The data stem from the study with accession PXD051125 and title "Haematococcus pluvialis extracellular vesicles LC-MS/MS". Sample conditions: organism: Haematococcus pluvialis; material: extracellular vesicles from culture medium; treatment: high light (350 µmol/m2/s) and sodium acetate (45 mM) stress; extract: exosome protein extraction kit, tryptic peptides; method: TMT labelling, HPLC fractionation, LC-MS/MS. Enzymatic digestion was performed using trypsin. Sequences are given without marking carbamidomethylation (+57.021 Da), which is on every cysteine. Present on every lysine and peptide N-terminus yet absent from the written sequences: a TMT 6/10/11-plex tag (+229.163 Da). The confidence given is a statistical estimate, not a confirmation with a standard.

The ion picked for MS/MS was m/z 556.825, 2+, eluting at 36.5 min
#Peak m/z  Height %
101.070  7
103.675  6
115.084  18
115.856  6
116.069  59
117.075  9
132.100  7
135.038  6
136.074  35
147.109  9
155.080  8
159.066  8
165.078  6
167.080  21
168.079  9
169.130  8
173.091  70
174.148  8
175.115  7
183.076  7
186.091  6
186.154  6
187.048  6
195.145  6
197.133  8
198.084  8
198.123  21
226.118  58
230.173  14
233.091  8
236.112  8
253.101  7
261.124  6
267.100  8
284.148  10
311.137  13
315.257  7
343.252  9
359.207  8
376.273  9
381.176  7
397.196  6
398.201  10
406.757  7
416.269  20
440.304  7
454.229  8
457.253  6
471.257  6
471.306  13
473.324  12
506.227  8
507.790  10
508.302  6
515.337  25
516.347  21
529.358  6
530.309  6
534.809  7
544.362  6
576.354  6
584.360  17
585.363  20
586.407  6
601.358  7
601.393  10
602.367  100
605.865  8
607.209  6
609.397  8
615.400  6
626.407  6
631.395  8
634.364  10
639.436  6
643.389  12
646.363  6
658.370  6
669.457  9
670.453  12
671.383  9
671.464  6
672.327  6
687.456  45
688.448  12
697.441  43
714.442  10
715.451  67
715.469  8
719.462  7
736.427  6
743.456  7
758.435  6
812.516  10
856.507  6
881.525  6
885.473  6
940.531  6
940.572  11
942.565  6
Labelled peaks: y1 +P = 116.069, y2 +G = 173.091, y4 +PQ = 398.201, b2 +SV = 416.269, b3 +V = 515.337, b4 +S = 602.367, b5 +I = 715.451, b6 +P = 812.516, b7 +Q = 940.572, y2-H2O = 155.080, y4-NH3 = 381.176, b4-H2O = 584.360, b5-H2O = 697.441, a5 = 687.456, Q immonium = 101.070
Candidate: SVVSIPQGP (confidence 0.99)
Molecular formula: C47[13C]4H86N11[15N]O15
Share of listed intensity explained: 39%
Bond coverage: 7 of 8
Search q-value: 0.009
From protein: fructose-bisphosphate aldolase (HaLaN_09388, A0A699Z3E4)
Protein positions: 25-33
Termini: one end was not made by the enzyme